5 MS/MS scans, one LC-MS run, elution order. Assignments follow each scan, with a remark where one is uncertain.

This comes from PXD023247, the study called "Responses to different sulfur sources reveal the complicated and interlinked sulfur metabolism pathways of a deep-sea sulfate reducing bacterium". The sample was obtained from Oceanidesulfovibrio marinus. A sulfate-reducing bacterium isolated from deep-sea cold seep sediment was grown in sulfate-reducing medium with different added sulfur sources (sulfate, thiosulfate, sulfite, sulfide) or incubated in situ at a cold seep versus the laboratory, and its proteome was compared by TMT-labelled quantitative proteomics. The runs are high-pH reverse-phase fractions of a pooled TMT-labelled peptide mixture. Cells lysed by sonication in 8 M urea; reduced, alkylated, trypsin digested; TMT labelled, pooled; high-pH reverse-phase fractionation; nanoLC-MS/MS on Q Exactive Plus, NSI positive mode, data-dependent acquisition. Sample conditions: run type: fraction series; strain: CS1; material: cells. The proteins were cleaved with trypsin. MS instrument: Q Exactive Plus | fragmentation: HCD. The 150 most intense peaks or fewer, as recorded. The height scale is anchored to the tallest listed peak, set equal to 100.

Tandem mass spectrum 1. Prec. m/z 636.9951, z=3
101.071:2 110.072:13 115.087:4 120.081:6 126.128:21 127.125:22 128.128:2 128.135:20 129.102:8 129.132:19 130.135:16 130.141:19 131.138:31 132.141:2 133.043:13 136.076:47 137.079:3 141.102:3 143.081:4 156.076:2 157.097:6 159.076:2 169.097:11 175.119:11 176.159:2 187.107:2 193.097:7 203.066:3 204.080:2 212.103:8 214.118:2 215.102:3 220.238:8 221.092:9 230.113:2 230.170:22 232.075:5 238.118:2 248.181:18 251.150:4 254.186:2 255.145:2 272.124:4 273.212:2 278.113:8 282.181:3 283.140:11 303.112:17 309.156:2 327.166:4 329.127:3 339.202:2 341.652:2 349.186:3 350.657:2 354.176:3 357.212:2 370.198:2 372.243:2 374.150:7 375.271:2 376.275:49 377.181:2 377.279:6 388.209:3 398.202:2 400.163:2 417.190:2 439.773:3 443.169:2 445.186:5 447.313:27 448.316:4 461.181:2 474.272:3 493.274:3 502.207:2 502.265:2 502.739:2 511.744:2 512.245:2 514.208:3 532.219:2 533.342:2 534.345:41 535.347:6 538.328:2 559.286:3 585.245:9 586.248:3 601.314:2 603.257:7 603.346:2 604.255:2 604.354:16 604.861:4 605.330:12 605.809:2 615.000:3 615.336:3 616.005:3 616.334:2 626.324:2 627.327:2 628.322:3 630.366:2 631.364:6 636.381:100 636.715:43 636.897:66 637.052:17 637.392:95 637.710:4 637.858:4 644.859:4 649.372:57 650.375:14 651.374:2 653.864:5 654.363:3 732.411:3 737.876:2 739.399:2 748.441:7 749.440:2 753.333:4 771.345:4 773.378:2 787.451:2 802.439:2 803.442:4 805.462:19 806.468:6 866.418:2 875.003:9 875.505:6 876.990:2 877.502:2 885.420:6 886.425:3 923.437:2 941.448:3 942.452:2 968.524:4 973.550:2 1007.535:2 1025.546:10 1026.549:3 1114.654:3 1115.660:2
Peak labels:
- 115.087: a2
- 126.128: tag reporter
- 127.125: tag reporter
- 128.128: tag reporter
- 128.135: tag reporter
- 129.102: int(GV-CO)
- 129.132: tag reporter
- 130.135: tag reporter
- 130.141: tag reporter
- 131.138: tag reporter
- 132.141: tag reporter M+1
- 133.043: imm C(cam)
- 136.076: imm Y
- 137.079: imm Y M+1
- 141.102: int(PA-CO)
- 143.081: b2
- 157.097: int(GV)
- 159.076: int(GT)
- 169.097: int(PA)
- 187.107: int(VD-CO)
- 193.097: int(GY-CO)
- 203.066: int(DS)
- 204.080: int(AC[Carbamidomethyl]-CO)
- 212.103: int(AGT-H2O)
- 215.102: int(VD)
- 221.092: int(GY)
- 230.113: int(AGT)
- 230.170: whole tag
- 232.075: int(AC[Carbamidomethyl])
- 272.124: int(GVD)
- 278.113: int(GYG)
- 282.181: int(PAI)
- 303.112: b3
- 327.166: int(AGTP)
- 339.202: int(PAIG)
- 374.150: b4
- 376.275: y1
- 377.181: int(GYGV)
- 377.279: y1 M+1
- 417.190: a5
- 445.186: b5
- 447.313: y2
- 448.316: y2 M+1
- 502.207: b6
- 502.265: int(PAIGY)
- 534.345: y3
- 535.347: y3 M+1
- 559.286: int(PAIGYG)
- 585.245: b7-H2O
- 586.248: b7-H2O M+1
- 603.257: b7
- 604.255: b7 M+1
- 631.364: y4-H2O
- 644.859: y11-H2O++
- 649.372: y4
- 650.375: y4 M+1
- 651.374: y4 M+2
- 653.864: y11++
- 654.363: y11++ M+1
- 748.441: y5
- 749.440: y5 M+1
- 753.333: b9-H2O
- 771.345: b9
- 787.451: y6-H2O
- 805.462: y6
- 806.468: y6 M+1
- 866.418: b10-H2O
- 923.437: b11-H2O
- 941.448: b11
- 942.452: b11 M+1
- 968.524: y7
- 1007.535: y8-H2O
- 1025.546: y8
- 1026.549: y8 M+1
Ranked matches:
  AAC[Carbamidomethyl]AAGTPAIGYGVDSAK[TMT6plex] [very high]
Formula: C79[13C]4H134N21[15N]O27S | Cleavages seen: 15 of 17 | Precursor neutral mass: 1907.963 Da | Order taken from the database: P8-A9

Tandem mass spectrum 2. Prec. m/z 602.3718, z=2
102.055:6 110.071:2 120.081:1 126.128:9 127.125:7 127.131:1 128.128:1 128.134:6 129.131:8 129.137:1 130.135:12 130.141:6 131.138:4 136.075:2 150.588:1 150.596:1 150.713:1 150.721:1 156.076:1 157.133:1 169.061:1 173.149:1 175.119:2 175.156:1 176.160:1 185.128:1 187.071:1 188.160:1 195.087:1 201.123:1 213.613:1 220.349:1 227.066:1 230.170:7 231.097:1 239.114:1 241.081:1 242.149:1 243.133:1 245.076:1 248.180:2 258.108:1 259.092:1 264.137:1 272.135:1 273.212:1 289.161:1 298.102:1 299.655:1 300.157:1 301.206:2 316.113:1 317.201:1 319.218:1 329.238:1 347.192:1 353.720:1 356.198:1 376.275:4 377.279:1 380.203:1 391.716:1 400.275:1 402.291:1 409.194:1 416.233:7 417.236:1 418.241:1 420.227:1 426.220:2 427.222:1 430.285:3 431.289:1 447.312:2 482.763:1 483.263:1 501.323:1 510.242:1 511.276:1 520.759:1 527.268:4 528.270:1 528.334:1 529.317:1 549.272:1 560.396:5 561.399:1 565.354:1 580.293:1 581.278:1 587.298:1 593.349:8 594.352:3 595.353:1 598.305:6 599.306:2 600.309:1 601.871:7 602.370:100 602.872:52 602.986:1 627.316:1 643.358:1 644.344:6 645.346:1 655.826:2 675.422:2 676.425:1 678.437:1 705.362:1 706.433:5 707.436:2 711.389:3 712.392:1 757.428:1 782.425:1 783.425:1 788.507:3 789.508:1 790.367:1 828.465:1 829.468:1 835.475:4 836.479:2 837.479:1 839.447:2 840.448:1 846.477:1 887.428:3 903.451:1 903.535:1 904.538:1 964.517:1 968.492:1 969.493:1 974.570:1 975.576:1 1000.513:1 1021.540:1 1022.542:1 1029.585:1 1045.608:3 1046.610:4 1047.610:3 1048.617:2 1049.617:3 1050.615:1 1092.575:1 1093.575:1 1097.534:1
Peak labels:
- 126.128: tag reporter
- 127.125: tag reporter
- 127.131: tag reporter
- 128.128: tag reporter
- 128.134: tag reporter
- 129.131: tag reporter
- 129.137: tag reporter
- 130.135: tag reporter
- 130.141: tag reporter
- 131.138: tag reporter
- 230.170: whole tag
- 273.212: a1
- 300.157: int(DLA)
- 301.206: b1
- 376.275: y1
- 377.279: y1 M+1
- 416.233: b2
- 417.236: b2 M+1
- 430.285: y2-NH3
- 431.289: y2-NH3 M+1
- 447.312: y2
- 501.323: a3
- 529.317: b3
- 560.396: y3
- 561.399: y3 M+1
- 602.370: precursor++
- 602.872: precursor++ M+1
- 644.344: b4
- 645.346: b4 M+1
- 675.422: y4
- 676.425: y4 M+1
- 757.428: b5
- 788.507: y5
- 789.508: y5 M+1
- 828.465: b6
- 829.468: b6 M+1
- 903.535: y6
- 904.538: y6 M+1
Ranked matches:
  [TMT6plex]-ADIDLAK[TMT6plex] [very high]
Formula: C48[13C]8H96N10[15N]2O16 | Cleavages seen: 6 of 6 | Precursor neutral mass: 1202.729 Da | Order taken from the database: none

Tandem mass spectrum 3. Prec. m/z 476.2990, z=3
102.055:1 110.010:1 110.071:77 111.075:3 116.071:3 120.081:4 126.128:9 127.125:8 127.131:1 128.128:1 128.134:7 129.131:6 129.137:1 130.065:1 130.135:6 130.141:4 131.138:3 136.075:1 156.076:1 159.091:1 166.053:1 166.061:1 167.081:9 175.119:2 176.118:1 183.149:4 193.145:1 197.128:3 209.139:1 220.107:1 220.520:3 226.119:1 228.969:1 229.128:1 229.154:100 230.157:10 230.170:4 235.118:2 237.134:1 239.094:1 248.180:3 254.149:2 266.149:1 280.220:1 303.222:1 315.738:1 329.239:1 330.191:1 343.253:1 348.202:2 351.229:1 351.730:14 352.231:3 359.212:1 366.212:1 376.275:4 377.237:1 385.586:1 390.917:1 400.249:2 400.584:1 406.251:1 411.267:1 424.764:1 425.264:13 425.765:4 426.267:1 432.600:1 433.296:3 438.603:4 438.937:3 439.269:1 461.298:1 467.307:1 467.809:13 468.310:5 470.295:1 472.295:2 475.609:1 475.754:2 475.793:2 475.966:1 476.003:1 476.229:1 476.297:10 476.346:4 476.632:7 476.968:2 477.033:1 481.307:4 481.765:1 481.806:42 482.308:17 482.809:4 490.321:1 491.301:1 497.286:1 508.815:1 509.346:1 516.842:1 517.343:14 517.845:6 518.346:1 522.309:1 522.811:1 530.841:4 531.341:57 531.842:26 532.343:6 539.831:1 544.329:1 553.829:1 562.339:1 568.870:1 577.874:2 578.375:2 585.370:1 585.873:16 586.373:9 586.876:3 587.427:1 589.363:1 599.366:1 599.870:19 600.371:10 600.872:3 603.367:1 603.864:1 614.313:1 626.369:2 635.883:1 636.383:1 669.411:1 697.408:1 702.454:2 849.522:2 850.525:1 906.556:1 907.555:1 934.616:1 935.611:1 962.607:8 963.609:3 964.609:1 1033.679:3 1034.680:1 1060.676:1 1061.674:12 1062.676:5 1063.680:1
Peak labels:
- 110.071: imm H
- 111.075: imm H M+1
- 120.081: imm F
- 126.128: tag reporter
- 127.125: tag reporter
- 127.131: tag reporter
- 128.128: tag reporter
- 128.134: tag reporter
- 129.131: tag reporter
- 129.137: tag reporter
- 130.135: tag reporter
- 130.141: tag reporter
- 131.138: tag reporter
- 209.139: int(VH-CO)
- 229.154: y2
- 230.157: y2 M+1
- 230.170: whole tag
- 235.118: int(HP)
- 237.134: int(VH)
- 348.202: y3-H2O
- 351.730: b2++
- 352.231: b2++ M+1
- 366.212: y3
- 425.264: b3++
- 425.765: b3++ M+1
- 426.267: b3++ M+2
- 470.295: precursor-H2O+++
- 476.297: precursor+++
- 476.632: precursor+++ M+1
- 476.968: precursor+++ M+2
- 481.806: b4++
- 482.308: b4++ M+1
- 482.809: b4++ M+2
- 497.286: int(FLVH)
- 531.341: b5++
- 531.842: b5++ M+1
- 532.343: b5++ M+2
- 587.427: b1
- 599.870: b6++
- 600.371: b6++ M+1
- 600.872: b6++ M+2
- 702.454: b2
- 849.522: b3
- 850.525: b3 M+1
- 934.616: a4
- 962.607: b4
- 963.609: b4 M+1
- 964.609: b4 M+2
- 1033.679: a5
- 1034.680: a5 M+1
- 1061.674: b5
- 1062.676: b5 M+1
- 1063.680: b5 M+2
Ranked matches:
  [TMT6plex]-K[TMT6plex]DFLVHPL [high]
Formula: C63[13C]8H113N13[15N]2O15 | Cleavages seen: 6 of 7 | Precursor neutral mass: 1425.875 Da | Order taken from the database: P7-L8

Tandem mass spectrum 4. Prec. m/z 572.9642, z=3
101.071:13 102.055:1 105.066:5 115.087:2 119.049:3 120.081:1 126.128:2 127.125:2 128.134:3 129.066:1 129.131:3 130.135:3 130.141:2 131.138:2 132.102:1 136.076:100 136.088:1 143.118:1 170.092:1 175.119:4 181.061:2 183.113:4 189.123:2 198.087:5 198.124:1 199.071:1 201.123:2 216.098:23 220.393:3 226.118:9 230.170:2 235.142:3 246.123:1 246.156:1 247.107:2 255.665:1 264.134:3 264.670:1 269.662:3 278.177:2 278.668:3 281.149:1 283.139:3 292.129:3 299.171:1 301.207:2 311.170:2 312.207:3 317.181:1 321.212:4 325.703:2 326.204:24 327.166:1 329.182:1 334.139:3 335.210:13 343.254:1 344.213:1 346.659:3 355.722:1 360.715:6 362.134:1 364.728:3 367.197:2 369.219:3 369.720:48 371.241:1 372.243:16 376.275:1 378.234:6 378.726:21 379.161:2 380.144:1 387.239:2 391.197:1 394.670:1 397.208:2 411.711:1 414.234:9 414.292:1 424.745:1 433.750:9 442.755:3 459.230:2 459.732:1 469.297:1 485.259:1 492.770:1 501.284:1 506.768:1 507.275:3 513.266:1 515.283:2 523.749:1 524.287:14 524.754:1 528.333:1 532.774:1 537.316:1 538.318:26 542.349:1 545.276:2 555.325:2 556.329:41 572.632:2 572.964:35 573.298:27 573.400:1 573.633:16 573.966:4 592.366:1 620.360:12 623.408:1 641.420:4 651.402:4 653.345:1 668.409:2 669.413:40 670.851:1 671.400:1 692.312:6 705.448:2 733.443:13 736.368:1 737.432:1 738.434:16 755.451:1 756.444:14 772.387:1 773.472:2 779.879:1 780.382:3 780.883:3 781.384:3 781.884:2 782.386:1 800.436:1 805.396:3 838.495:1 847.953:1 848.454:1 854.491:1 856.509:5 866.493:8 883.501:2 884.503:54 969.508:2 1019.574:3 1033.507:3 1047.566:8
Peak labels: none
Ranked matches: none found
Precursor neutral mass: 1715.871 Da

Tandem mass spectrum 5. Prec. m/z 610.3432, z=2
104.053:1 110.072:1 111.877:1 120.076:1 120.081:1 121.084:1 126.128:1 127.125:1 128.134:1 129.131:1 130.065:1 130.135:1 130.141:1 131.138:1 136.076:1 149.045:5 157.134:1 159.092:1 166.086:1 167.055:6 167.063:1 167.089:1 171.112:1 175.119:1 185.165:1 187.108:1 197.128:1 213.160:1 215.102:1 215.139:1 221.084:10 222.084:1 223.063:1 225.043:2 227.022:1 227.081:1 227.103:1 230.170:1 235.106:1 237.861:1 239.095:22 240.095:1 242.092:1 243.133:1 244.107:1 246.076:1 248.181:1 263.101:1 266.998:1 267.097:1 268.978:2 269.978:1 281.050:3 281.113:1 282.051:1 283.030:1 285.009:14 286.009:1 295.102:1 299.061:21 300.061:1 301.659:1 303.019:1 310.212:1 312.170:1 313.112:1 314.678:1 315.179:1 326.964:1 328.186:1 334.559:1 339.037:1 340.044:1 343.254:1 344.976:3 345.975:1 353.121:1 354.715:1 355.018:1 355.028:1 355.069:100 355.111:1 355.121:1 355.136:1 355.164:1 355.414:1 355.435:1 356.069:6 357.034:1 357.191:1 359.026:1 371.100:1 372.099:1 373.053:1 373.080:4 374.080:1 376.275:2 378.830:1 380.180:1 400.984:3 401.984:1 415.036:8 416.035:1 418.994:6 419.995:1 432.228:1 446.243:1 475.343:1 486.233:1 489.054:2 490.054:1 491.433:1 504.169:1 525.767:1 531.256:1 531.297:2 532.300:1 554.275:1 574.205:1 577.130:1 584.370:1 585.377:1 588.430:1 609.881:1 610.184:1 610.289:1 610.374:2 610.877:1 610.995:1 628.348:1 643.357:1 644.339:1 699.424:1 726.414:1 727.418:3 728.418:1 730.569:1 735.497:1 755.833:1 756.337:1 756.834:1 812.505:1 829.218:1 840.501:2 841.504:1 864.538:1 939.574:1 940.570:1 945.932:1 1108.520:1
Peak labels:
- 120.081: imm F
- 121.084: imm F M+1
- 126.128: tag reporter
- 127.125: tag reporter
- 128.134: tag reporter
- 129.131: tag reporter
- 130.135: tag reporter
- 130.141: tag reporter
- 131.138: tag reporter
- 166.086: y1
- 167.089: y1 M+1
- 230.170: whole tag
- 263.101: y2-H2O
- 281.113: y2
- 380.180: y3
- 432.228: b2
- 531.297: b3
- 532.300: b3 M+1
- 628.348: b4
- 699.424: a5
- 727.418: b5
- 728.418: b5 M+1
- 812.505: a6
- 840.501: b6
- 841.504: b6 M+1
- 939.574: b7
Ranked matches:
  [TMT6plex]-SDVPVLVDF [moderate]
Precursor neutral mass: 1218.672 Da